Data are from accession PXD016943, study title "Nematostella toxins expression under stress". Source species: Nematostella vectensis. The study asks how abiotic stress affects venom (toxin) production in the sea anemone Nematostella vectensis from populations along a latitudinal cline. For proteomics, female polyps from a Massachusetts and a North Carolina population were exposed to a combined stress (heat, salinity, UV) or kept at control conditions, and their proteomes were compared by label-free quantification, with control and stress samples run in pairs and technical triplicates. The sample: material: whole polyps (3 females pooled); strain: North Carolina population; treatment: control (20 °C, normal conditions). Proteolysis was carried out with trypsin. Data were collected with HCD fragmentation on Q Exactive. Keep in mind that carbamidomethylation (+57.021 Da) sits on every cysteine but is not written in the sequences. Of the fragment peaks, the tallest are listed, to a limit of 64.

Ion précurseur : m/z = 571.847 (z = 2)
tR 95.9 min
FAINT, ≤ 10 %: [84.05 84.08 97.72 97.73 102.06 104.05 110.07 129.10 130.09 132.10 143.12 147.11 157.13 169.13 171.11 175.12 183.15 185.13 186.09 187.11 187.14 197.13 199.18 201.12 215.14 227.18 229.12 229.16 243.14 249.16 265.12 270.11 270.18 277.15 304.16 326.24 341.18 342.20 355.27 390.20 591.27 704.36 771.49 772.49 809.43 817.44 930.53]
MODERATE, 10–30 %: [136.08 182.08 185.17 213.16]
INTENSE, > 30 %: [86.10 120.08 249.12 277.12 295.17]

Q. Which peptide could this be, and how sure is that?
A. IVLLLTADER
Posterior probability: 99%
Lower-ranked matches: none

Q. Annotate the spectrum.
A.
L/I immonium 86.10
b2 213.16
a2 185.17
y8 930.53
y7 817.44
y6 704.36
b3 326.24
y2 304.16
E immonium 102.06
y5 591.27
E-H2O immonium 84.05
y1 175.12

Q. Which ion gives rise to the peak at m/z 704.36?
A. m/z 704.36 = y6; the last 6 residues (LTADER), charge 1+.

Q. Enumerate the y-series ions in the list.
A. y1, y2, y5, y6, y7 and y8.

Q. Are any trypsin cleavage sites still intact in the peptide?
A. No missed sites.

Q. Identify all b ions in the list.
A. b2 and b3.